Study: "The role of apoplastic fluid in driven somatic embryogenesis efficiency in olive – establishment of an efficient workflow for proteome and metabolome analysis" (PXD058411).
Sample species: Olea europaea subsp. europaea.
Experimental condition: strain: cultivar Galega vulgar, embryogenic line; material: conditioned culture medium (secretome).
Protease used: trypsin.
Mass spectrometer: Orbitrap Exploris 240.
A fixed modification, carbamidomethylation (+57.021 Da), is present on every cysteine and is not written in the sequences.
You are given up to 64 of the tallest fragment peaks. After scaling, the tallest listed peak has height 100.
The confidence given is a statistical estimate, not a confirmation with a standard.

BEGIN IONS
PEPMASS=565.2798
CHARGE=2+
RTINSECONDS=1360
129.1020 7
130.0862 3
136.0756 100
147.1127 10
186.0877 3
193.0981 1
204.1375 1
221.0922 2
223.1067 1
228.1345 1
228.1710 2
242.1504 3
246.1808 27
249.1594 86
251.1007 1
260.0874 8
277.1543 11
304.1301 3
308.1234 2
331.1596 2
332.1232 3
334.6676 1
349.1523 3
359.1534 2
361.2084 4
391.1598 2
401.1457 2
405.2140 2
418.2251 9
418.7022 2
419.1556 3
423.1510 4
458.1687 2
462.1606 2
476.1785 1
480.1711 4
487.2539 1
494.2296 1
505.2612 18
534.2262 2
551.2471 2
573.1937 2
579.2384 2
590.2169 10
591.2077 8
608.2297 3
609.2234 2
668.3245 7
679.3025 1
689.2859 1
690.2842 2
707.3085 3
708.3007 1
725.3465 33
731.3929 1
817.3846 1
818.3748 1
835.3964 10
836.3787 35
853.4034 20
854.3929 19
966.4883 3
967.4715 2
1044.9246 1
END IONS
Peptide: YIQGYSGDVK (very strong, 99%)
PTMs: none | Molecular formula: C51H76N12O17 | Theoretical neutral mass: 1128.5451 Da | Explained intensity: 81% | Bonds covered: 9 of 9 | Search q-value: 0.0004 | Precursor neutral mass: 1128.545 Da | Order taken from the database: none
Fragment annotation: y1-H2O (129.1020), y1-NH3 (130.0862), immonium Y (136.0756), y1 (147.1127), int QG (186.0877), int GY-CO (193.0981), int GY (221.0922), int YS-CO (223.1067), y2-H2O (228.1710), int IQ (242.1504), y2 (246.1808), a2 (249.1594), int YS (251.1007), int SGD (260.0874), b2 (277.1543), int GYS (308.1234), y6++ (334.6676), int QGY (349.1523), int SGDV (359.1534), y3 (361.2084), b3 (405.2140), y4 (418.2251), int YSGD (423.1510), y5-H2O (487.2539), y5 (505.2612), y6 (668.3245), y7 (725.3465), y8-H2O (835.3964), y8-NH3 (836.3787), y8 (853.4034), y9 (966.4883)